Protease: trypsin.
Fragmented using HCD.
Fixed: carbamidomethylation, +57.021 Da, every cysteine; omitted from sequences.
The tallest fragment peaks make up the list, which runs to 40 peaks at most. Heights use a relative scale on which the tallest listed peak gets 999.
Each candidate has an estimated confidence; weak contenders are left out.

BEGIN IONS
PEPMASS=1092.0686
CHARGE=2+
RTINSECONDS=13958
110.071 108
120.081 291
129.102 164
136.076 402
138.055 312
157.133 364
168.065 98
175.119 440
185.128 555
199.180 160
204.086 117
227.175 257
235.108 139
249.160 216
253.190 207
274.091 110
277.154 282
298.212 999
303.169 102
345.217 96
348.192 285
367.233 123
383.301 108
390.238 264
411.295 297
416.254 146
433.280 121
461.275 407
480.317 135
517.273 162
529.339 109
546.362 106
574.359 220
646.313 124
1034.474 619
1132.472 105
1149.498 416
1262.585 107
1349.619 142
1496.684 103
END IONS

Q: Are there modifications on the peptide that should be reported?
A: Yes, it carries deamidation on N10.

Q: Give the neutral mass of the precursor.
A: 2182.123 Da, found by subtracting 1.00728 from the m/z and multiplying the difference by 2.

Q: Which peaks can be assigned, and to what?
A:
- y1, 175.12
- y4, 517.27
- y5, 646.31
- y9, 1034.47
- y10, 1149.50
- y11, 1262.59
- y12, 1349.62
- y13, 1496.68
- b2, 185.13
- b3, 298.21
- b4, 411.30
- b5, 574.36
- y10-NH3, 1132.47
- a2, 157.13
- a4, 383.30
- a5, 546.36
- IL-CO internal, 199.18
- IL internal, 227.18
- FS internal, 235.11
- LY-CO internal, 249.16
- LY internal, 277.15
- IFS internal, 348.19
- LLY internal, 390.24
- IFSI internal, 461.28
- imm. F, 120.08
- imm. Y, 136.08

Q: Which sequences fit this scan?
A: {"AILLYIFSIN(+0.98)GTTEENLDR": "99%"}

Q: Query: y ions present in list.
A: y1, y4, y5, y9, y10, y11, y12 and y13.

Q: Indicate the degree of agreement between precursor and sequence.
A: +3.2 ppm, based on a calculated m/z of 1092.0652.

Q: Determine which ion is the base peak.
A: That peak, m/z 298.212, is b3: the first 3 residues (AIL), charge 1+.